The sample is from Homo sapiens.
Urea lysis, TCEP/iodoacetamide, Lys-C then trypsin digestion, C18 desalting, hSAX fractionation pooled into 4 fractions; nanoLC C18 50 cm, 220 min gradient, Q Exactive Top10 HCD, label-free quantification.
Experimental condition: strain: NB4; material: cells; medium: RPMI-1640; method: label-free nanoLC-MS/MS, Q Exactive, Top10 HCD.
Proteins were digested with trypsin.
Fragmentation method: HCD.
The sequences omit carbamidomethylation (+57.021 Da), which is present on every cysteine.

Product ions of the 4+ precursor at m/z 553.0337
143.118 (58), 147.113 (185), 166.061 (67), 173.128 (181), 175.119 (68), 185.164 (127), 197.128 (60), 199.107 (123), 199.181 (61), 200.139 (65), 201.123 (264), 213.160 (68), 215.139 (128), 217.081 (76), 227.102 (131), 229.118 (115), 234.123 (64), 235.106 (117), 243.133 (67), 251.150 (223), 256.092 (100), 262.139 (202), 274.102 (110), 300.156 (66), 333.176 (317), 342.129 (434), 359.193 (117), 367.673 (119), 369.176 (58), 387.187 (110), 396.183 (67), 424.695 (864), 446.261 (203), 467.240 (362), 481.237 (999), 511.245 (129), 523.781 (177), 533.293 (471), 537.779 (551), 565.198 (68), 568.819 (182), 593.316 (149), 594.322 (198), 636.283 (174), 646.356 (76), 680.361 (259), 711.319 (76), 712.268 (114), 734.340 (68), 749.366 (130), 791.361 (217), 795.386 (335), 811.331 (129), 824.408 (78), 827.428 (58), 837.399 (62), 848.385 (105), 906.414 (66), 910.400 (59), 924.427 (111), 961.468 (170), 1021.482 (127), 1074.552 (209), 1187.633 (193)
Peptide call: IHCSVHNIIIPEDFSIADK picked at isotope +1
Conf.: strong, 90%
Also possible: none
Theoretical neutral mass: 2207.1045 Da
Share of listed intensity explained: 68%
Precursor neutral mass: 2208.106 Da (M+1 peak)
Peak labels:
143.118 58 ?
147.113 185 y1
166.061 67 ?
173.128 181 internal SI-CO
175.119 68 ?
185.164 127 ?
197.128 60 ?
199.107 123 internal PE-CO
199.181 61 ?
200.139 65 ?
201.123 264 internal SI
213.160 68 ?
215.139 128 ?
217.081 76 ?
227.102 131 internal PE
229.118 115 ?
234.123 64 ?
235.106 117 internal FS
243.133 67 ?
251.150 223 b2
256.092 100 ?
262.139 202 y2
274.102 110 ?
300.156 66 internal IAD
333.176 317 y3
342.129 434 internal PED
359.193 117 ?
367.673 119 b6++
369.176 58 ?
387.187 110 internal SIAD
396.183 67 ?
424.695 864 b7++
446.261 203 y4
467.240 362 ?
481.237 999 b8++
511.245 129 y9++
523.781 177 ?
533.293 471 y5
537.779 551 b9++
565.198 68 ?
568.819 182 ?
593.316 149 ?
594.322 198 b10++
636.283 174 ?
646.356 76 ?
680.361 259 y6
711.319 76 ?
712.268 114 ?
734.340 68 b6
749.366 130 ?
791.361 217 ?
795.386 335 y7
811.331 129 ?
824.408 78 ?
827.428 58 ?
837.399 62 ?
848.385 105 b7
906.414 66 y8-H2O
910.400 59 ?
924.427 111 y8
961.468 170 b8
1021.482 127 y9
1074.552 209 b9
1187.633 193 b10